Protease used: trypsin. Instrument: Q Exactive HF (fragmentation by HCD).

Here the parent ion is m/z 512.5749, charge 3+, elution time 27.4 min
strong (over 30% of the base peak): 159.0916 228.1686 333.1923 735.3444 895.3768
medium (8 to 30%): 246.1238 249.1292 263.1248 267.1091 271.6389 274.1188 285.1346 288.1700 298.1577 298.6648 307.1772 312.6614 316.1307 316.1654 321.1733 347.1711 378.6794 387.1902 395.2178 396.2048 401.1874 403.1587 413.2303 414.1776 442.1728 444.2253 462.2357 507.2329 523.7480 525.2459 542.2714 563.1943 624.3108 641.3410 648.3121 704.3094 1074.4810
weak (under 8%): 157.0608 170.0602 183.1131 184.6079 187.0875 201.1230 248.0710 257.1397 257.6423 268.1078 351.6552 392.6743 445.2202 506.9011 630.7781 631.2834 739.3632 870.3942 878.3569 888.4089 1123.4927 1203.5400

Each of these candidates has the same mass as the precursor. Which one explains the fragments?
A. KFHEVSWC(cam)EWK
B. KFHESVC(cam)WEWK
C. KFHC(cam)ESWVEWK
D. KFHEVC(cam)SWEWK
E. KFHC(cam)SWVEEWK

Answer: D
How many b and y ions does each candidate match? 13 for A, 12 for B, 9 for C, 17 for D and 8 for E.

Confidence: 99%
Identified fragments: imm(W) = 159.0916, y2 = 333.1923, y5 = 735.3444, y6 = 895.3768, b4 = 542.2714, y3-H2O = 444.2253, b4-NH3 = 525.2459, y3 = 462.2357, y4 = 648.3121, FH internal = 285.1346, b4-NH3++ = 263.1248, b4++ = 271.6389, b3 = 413.2303, b5 = 641.3410, SWE internal = 403.1587, b5++ = 321.1733, b5-NH3 = 624.3108, HE internal = 267.1091, C(cam)SWE internal = 563.1943, b3-NH3 = 396.2048, SW-CO internal = 246.1238, WE internal = 316.1307, b6++ = 401.1874, FHE internal = 414.1776, b5-NH3++ = 312.6614, SW internal = 274.1188, y2-NH3 = 316.1654, y10++ = 704.3094, parent-NH3+++ M+1 = 507.2329, b3-H2O = 395.2178, b8 = 1074.4810, b7 = 888.4089, y4-NH3 = 631.2834, C(cam)S internal = 248.0710, y9++ = 630.7781, b7-H2O = 870.3942, y8 = 1123.4927, b9 = 1203.5400, y6-NH3 = 878.3569, b6-NH3++ = 392.6743, FH-CO internal = 257.1397, parent-NH3+++ = 506.9011